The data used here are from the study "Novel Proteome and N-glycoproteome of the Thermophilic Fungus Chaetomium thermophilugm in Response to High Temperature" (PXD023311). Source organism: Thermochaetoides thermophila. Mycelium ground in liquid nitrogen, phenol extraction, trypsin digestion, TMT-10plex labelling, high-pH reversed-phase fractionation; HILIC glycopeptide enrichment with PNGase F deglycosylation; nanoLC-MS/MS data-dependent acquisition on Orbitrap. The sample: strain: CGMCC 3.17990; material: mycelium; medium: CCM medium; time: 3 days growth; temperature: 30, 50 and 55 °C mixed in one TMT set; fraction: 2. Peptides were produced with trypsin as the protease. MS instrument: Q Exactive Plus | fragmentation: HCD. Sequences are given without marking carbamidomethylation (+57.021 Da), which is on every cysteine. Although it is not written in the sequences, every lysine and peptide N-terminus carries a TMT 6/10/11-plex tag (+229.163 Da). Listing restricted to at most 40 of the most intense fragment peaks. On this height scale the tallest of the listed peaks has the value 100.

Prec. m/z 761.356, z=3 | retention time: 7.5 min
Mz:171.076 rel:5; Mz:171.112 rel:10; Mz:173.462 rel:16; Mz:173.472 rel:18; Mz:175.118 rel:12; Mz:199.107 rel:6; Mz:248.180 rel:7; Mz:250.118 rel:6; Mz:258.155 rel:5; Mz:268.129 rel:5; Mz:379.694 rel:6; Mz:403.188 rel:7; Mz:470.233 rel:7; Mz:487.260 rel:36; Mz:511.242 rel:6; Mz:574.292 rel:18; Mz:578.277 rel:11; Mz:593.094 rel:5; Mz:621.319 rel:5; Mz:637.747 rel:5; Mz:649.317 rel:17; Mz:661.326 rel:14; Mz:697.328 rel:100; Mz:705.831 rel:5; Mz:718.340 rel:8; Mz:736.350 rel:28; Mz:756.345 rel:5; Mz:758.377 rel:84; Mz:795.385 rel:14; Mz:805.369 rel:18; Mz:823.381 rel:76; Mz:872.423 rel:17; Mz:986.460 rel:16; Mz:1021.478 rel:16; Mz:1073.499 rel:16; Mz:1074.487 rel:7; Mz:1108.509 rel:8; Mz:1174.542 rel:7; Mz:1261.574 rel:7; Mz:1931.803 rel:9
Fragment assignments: int PT-CO = 171.112, y1 = 175.118, int PT = 199.107, y7++ = 379.694, y4-NH3 = 470.233, y4 = 487.260, y5 = 574.292, b3 = 578.277, a4 = 621.319, b4 = 649.317, y6 = 661.326, b5-H2O = 718.340, b5 = 736.350, y7 = 758.377, a6 = 795.385, b6-H2O = 805.369, b6 = 823.381, y8 = 872.423, y9 = 986.460, b8 = 1021.478, y10 = 1073.499, b9 = 1108.509, y11 = 1174.542, y12 = 1261.574
Match: STCASSPTSTSNNPSSPSQR (prob. 99%)
PTMs: only the fixed ones | Monoisotopic mass: 2281.0444 Da | Source protein: DUF676 domain-containing protein (CTHT_0033670, G0S5U7) | Protein positions: 848-867